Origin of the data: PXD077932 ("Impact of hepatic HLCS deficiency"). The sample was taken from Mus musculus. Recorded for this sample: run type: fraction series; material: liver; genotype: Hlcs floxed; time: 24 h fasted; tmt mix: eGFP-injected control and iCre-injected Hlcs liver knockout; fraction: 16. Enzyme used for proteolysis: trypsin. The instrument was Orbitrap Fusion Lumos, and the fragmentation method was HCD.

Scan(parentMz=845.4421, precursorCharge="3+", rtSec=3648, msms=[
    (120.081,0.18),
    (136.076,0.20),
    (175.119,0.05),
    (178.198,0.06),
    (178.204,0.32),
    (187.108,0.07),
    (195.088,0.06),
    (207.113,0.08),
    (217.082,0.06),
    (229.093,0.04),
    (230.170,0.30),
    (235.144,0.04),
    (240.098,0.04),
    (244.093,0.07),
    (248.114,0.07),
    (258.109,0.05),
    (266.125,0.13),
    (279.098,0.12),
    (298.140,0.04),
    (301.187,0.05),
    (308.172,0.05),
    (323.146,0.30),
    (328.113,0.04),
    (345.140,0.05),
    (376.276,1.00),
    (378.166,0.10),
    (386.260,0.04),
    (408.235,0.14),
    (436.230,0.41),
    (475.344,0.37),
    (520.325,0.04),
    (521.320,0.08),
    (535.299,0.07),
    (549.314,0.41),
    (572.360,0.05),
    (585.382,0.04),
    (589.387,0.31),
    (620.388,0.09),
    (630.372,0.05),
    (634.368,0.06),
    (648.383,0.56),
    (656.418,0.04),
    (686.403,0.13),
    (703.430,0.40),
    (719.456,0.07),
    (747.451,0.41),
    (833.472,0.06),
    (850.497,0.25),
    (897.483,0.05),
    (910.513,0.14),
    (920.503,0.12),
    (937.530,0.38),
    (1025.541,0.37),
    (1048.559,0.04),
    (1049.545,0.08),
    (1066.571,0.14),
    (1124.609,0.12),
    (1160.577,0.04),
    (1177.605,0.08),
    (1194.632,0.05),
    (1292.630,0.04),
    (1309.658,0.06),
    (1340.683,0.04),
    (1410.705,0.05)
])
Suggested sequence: GAHGIIVVYDVTDQESFNNVK[TMT6plex] (99%)
Modified residues: a TMT 6/10/11-plex tag on K21 | Formula: C110[13C]4H177N28[15N]O36 | Monoisotopic mass: 2533.3016 Da | Intensity explained: 88% | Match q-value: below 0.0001 | From protein: Ras-related protein Rab-1A (Rab1a, P62821) | Location: 83-103 | Measured neutral mass: 2533.304 Da | Order not fixed by the main ion series: G1-H3
Interpreted peaks: 376.276: y1; 475.344: y2; 589.387: y3; 703.430: y4; 850.497: y5; 937.530: y6; 1066.571: y7; 1194.632: y8; 1309.658: y9; 1410.705: y10; 266.125: b3; 323.146: b4; 436.230: b5; 549.314: b6; 648.383: b7; 747.451: b8; 910.513: b9; 1025.541: b10; 1124.609: b11; 1340.683: b13; 572.360: y3-NH3; 686.403: y4-NH3; 833.472: y5-NH3; 920.503: y6-NH3; 1048.559: y7-H2O; 1049.545: y7-NH3; 1177.605: y8-NH3; 1292.630: y9-NH3; 248.114: b3-H2O; 630.372: b7-H2O; 408.235: a5; 521.320: a6; 620.388: a7; 719.456: a8; 195.088: internal HG; 217.082: internal TD; 229.093: internal NN; 240.098: internal QE-H2O; 244.093: internal DQ; 258.109: internal QE; 279.098: internal YD; 308.172: internal HGI; 345.140: internal TDQ; 378.166: internal VYD; 120.081: Imm-F; 136.076: Imm-Y; 230.170: whole tag